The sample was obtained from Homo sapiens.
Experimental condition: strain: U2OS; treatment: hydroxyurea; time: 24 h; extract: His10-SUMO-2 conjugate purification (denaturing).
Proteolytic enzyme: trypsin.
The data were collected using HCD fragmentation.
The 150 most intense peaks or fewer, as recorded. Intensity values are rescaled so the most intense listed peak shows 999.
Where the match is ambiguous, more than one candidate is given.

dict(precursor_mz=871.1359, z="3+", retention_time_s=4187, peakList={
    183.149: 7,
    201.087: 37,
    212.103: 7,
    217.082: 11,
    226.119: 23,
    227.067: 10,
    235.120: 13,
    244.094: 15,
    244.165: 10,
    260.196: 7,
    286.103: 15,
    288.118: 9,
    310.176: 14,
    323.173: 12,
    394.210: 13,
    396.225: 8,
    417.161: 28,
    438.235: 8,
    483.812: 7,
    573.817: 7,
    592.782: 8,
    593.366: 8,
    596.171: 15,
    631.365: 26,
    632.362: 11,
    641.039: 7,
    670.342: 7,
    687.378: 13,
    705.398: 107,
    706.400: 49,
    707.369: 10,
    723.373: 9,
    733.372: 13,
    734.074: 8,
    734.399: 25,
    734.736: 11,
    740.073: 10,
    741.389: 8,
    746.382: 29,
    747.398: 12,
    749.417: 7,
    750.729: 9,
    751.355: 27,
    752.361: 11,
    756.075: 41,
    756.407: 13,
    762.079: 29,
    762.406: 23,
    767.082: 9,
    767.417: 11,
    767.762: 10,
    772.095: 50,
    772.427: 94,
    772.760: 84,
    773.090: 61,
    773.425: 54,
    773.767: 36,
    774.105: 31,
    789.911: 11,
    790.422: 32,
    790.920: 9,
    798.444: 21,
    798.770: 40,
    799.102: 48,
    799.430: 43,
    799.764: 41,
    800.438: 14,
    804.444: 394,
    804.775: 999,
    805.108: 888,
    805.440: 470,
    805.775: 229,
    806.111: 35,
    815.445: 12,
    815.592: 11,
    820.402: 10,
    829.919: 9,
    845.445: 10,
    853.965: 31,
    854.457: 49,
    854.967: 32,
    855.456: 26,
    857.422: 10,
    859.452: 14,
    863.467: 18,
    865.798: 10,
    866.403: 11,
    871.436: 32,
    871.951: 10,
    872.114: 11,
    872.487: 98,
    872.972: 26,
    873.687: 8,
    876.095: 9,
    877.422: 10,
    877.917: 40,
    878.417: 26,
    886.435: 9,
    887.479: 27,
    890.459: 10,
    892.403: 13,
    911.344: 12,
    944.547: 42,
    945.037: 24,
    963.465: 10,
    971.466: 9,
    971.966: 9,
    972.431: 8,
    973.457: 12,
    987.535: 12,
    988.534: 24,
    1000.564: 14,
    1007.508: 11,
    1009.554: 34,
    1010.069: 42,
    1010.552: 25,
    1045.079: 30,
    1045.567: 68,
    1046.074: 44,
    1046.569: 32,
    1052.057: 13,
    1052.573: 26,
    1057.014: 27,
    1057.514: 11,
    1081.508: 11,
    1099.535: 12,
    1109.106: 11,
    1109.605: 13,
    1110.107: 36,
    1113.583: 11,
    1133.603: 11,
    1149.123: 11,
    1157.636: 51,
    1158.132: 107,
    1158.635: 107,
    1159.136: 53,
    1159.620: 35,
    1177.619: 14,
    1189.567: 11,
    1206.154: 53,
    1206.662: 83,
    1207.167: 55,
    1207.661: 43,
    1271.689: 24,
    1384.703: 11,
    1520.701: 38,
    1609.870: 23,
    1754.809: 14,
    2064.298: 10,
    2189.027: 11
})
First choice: AEPPQAMNALMRLNQLKPGLQYK
Probability: 0.90
Alternatives: none
PTMs: none; Error: +3.2 ppm; Bonds covered: 8 of 22; Taxon: Homo sapiens; Stretches of unproven order: A1-E2, M7-K17, P18-L20, Y22-K23
Marked peaks:
- y21^3 isotope, 804.78
- y21^3 2nd isotope, 805.11
- y21^3 3rd isotope, 805.44
- y21^3, 804.44
- y6, 705.40
- y20^2 2nd isotope, 1158.64
- y20^2 isotope, 1158.13
- y20^3 isotope, 772.43
- y20^3 2nd isotope, 772.76
- y21^2 isotope, 1206.66
- y20^3 3rd isotope, 773.09
- y21^2 2nd isotope, 1207.17
- y21^2, 1206.15
- y20^2 3rd isotope, 1159.14
- y20^2, 1157.64
- y20^3, 772.10
- y6 isotope, 706.40
- y21^2 3rd isotope, 1207.66
- b2, 201.09
- y17^2, 1009.55
- y18^2, 1045.08
- y2, 310.18
- b9-18, 892.40
- y19^2 isotope, 1109.61
- y20-17^2, 1149.12
- y19^2, 1109.11
- y3, 438.24